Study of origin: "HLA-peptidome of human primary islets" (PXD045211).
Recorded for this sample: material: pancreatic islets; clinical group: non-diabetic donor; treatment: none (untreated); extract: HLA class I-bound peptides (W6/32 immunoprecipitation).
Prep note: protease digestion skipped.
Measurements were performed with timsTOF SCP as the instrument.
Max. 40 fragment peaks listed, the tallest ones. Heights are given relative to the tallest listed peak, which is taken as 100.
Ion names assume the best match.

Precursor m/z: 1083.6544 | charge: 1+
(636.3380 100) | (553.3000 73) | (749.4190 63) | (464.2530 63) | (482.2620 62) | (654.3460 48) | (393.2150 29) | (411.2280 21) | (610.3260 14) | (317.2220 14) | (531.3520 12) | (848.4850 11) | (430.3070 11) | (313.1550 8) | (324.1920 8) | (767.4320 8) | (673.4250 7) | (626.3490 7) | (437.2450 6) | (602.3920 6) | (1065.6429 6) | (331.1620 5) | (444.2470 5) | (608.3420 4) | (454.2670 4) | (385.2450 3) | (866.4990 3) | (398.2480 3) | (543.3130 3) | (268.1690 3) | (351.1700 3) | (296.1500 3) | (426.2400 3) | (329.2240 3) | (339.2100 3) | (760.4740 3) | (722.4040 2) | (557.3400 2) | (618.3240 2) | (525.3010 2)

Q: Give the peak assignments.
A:
y3 +VAK	317.2220
y4 +I	430.3070
y5 +T	531.3520
y6 +A	602.3920
y7 +A	673.4250
b3 +(-17.03)-QVL	324.1920
b4 +S	411.2280
b5 +A	482.2620
b6 +A	553.3000
b7 +T	654.3460
b8 +I	767.4320
b9 +V	866.4990
b5-H2O	464.2530
b7-H2O	636.3380
b8-H2O	749.4190
b9-H2O	848.4850
a5	454.2670
a6	525.3010
a7	626.3490
parent-H2O	1065.6429
internal-SAAT	331.1620
internal-ATIV	385.2450

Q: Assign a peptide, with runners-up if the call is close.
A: (-17.03)-QVLSAATIVAK
Est. probability: 0.99
Also possible: none

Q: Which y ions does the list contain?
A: y3, y4, y5, y6 and y7.